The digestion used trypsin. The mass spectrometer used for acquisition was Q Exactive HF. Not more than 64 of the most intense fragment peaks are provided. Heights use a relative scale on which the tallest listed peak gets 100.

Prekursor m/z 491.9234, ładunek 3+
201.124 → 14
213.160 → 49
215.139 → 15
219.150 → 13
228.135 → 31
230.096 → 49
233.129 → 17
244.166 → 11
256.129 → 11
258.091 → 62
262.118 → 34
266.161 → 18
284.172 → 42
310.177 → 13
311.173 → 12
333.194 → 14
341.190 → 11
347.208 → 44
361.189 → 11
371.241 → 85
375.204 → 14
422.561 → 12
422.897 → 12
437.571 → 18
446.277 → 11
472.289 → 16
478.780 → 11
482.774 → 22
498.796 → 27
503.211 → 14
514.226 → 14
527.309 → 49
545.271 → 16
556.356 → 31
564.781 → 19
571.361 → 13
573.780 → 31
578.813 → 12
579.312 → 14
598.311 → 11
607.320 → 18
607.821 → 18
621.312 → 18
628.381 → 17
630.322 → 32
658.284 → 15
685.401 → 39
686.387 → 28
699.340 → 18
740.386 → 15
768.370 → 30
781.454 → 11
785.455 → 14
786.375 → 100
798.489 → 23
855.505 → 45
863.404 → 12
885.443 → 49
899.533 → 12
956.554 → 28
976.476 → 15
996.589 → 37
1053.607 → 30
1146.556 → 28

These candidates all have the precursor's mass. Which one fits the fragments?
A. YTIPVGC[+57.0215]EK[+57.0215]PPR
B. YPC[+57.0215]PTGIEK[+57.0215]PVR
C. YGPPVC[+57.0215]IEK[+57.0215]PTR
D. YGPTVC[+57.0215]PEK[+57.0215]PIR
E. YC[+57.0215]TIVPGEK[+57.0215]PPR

Answer: B
Matched b and y fragment ions: 0 for A, 10 for B, 1 for C, 1 for D and 0 for E.

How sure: 90%
Ion assignments: a2 233.129 | int. PTG 256.129 | y3 371.241 | y11+++ 437.571 | y8++ 478.780 | y9++ 527.309 | y4 556.356 | y10-H2O++ 598.311 | y10++ 607.320 | y10++ 13C 607.821 | y5 685.401 | y6-NH3 781.454 | y6 798.489 | y7 855.505 | y8 956.554 | y9 1053.607